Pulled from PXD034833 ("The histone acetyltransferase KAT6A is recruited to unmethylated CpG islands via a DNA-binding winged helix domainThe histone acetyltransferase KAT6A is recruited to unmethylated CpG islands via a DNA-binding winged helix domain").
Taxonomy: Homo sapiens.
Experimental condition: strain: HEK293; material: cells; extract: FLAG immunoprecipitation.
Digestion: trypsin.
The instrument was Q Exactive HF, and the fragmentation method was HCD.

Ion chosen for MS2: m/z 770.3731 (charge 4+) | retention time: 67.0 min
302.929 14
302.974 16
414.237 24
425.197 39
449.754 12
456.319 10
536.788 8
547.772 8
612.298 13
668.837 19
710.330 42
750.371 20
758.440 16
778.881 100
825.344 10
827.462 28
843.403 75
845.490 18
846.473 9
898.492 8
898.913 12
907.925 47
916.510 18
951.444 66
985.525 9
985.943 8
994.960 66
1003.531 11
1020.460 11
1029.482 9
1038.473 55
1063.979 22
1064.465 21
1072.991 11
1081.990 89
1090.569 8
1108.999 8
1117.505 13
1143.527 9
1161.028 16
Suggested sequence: KITLSSQSASSSSEEGYLERIDGLDFCR
Estimated confidence: 0.99
Not ruled out: nothing close
Elemental formula: C129H208N36O49S
Error: +0.7 ppm
Matched intensity: 85%
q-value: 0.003
Taxon: Homo sapiens
What each peak is: b8-H2O 2+ 414.237, y3 425.197, b9-H2O 2+ 449.754, b4 456.319, b11-H2O 2+ 536.788, y9 2+ 547.772, y10 2+ 612.298, y11 2+ 668.837, y6 710.330, y12 2+ 750.371, b7 758.440, y13 2+ 778.881, b8-H2O 827.462, y14 2+ 843.403, b9-H2O 898.492, y15-H2O 2+ 898.913, y15 2+ 907.925, b9 916.510, y16 2+ 951.444, b10-H2O 985.525, y17-H2O 2+ 985.943, y17 2+ 994.960, y18 2+ 1038.473, y19-H2O 2+ 1072.991, y19 2+ 1081.990, b11 1090.569, y20-NH3 2+ 1108.999, y20 2+ 1117.505, y21 2+ 1161.028